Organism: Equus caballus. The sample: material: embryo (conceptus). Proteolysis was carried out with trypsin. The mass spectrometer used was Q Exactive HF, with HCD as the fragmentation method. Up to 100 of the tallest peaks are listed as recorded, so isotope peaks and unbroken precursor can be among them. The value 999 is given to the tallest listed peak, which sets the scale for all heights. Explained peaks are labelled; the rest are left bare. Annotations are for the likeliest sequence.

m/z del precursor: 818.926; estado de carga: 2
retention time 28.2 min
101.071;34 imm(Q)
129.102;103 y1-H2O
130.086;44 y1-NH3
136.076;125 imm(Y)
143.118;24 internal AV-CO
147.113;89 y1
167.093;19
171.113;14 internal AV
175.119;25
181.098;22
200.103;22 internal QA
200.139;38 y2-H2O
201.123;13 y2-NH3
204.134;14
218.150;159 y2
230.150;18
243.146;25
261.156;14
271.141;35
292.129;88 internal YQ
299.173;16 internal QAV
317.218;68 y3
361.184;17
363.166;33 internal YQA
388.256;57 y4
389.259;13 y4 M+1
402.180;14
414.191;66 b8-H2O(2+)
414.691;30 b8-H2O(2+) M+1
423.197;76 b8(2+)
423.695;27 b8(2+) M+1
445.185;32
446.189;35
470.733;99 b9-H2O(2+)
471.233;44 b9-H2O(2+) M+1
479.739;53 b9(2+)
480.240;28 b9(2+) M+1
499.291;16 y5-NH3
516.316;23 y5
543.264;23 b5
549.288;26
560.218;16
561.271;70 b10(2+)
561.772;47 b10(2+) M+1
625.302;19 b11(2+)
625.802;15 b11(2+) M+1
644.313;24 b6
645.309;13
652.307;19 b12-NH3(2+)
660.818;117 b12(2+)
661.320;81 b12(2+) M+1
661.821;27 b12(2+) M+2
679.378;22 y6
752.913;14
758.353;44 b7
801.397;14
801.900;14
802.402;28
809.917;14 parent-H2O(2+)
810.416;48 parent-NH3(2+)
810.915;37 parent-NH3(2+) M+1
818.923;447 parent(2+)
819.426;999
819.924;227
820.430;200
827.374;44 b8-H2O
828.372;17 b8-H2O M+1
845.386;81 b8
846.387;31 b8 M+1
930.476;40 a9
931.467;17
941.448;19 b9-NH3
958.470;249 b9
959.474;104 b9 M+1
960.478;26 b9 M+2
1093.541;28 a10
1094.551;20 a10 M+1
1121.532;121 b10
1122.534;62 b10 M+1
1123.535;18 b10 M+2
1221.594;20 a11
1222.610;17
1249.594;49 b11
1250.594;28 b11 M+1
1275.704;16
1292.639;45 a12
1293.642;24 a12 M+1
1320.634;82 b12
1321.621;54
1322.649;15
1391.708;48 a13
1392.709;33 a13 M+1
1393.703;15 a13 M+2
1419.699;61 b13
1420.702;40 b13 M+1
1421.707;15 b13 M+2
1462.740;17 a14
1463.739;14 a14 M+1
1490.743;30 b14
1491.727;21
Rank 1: (cam)-RGSNATNSLYQAVAK - 30%; anything else - 70%
Observed mass: 1635.837 Da